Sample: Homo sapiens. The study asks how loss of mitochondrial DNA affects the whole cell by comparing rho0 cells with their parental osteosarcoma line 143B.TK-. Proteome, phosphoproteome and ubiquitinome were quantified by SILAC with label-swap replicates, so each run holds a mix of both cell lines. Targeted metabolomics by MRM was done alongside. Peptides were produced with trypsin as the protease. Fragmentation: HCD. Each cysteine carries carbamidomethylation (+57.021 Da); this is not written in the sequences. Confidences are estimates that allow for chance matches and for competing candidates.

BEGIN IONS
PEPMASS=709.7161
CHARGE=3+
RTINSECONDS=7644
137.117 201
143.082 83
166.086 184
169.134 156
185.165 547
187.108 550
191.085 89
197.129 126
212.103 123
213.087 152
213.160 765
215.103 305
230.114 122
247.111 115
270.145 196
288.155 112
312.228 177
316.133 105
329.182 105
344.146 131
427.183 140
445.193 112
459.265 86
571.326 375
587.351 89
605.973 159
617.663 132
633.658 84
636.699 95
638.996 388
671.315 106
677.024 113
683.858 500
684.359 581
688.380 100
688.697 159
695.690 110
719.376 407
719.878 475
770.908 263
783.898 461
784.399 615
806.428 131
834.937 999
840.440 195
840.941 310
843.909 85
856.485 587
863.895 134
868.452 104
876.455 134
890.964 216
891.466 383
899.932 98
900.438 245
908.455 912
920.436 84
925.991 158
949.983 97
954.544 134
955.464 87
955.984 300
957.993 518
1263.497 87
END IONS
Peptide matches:
1) VLVM[Oxidation]GATNRPQELDEAVLR (prob. 90%)
Calculated monoisotopic mass: 2126.1154 Da | Share of listed intensity explained: 38% | Organism: Homo sapiens | Precursor neutral mass: 2126.126 Da
Explained peaks: 587.351 y5; 806.428 y14 2+; 834.937 y15 2+; 908.455 y16 2+; 605.973 y16 3+; 957.993 y17 2+; 638.996 y17 3+; 213.160 b2; 312.228 b3; 459.265 b4; 876.455 y16-CH4SO 2+; 925.991 y17-CH4SO 2+; 784.399 b8-H2O; 185.165 a2; 688.380 precursor-CH4SO 3+; 212.103 int(GAT-H2O); 230.114 int(GAT)